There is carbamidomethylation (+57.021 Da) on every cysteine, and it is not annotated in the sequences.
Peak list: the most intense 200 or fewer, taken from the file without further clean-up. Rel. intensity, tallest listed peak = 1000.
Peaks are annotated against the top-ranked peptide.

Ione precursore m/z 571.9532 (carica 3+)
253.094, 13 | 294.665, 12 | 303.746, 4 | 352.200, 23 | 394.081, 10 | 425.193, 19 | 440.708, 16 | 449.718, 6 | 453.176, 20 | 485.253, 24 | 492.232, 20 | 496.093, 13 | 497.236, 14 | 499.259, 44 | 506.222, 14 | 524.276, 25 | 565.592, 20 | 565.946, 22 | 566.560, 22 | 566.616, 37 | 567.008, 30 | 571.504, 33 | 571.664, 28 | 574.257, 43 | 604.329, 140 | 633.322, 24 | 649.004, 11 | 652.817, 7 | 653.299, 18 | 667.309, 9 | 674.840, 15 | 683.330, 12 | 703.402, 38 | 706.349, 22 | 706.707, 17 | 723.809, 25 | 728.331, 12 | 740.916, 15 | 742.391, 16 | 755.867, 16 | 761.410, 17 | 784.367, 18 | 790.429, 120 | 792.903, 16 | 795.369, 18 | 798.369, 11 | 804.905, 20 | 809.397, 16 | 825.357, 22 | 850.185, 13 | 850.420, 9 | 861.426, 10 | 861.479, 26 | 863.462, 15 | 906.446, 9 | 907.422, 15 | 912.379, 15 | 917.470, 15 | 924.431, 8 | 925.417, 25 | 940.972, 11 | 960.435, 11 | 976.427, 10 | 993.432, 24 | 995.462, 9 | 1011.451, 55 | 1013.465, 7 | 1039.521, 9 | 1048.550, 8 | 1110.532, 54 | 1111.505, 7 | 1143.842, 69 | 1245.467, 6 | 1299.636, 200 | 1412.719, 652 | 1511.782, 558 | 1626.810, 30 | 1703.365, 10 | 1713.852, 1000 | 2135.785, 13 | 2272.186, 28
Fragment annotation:
y5	604.329
y6	703.402
y6++	352.200
y7	790.429
y8	861.479
y9++	524.276
y11	1299.636
y12	1412.719
y13	1511.782
y14	1626.810
b6	667.309
b8	924.431
b9	1011.451
b9++	506.222
b10	1110.532
b13++	755.867
b14++	784.367
y14-H2O++	804.905
b9-H2O	993.432
p-H2O+++	565.946
p	1713.852
internal DH	253.094
Sequence: SDVIDHWASVEK(lac)AGK [fairly high]; or SDVIDHWASVEKAGK(lac) [very low]
Theoretical neutral mass: 1712.8370 Da
Error: +0.5 ppm
Share of listed intensity explained: 75%
Backbone bonds with an ion: 11 of 14
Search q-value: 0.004
Source protein: Acyl-coenzyme A synthetase ACSM2, mitochondrial (Acsm2, Q8K0L3)
Measured neutral mass: 1712.838 Da
Order taken from the database: D5-H6, E11-A13

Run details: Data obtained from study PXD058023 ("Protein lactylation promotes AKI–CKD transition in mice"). The sample was obtained from Mus musculus. Experimental condition: material: kidney. Protein cleavage by trypsin. Recorded on timsTOF Pro. Fragment m/z values are singly charged equivalents where a charge could be assigned, and as recorded otherwise.